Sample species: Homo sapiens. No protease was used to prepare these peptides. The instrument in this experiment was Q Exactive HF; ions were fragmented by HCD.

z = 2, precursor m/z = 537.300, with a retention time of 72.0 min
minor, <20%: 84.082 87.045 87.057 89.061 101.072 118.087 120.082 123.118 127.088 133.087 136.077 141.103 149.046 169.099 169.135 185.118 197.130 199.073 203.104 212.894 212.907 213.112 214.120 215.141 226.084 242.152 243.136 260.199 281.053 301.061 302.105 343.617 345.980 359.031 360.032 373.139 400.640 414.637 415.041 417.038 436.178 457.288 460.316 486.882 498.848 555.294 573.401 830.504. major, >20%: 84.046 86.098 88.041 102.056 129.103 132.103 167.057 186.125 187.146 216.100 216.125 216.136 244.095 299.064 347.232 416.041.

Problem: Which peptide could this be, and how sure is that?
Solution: NEEQLISKL
Probability correct: 99%

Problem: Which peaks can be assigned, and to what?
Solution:
84.046: imm. E-H2O
84.082: imm. K-NH3
86.098: imm. L/I
87.057: a1
101.072: imm. Q
102.056: imm. E
132.103: y1
216.100: a2
226.084: b2-H2O
244.095: b2
260.199: y2
347.232: y3
373.139: b3
460.316: y4
573.401: y5
830.504: y7

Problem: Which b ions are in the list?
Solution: b2 and b3.

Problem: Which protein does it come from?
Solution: Zinc finger SWIM domain-containing protein 6 (ZSWIM6, Q9HCJ5), residues 718 to 726.

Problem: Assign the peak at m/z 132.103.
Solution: m/z 132.103 is assigned as y1, that is, the last residue (L), charge 1+.

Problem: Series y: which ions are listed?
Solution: y1, y2, y3, y4, y5 and y7.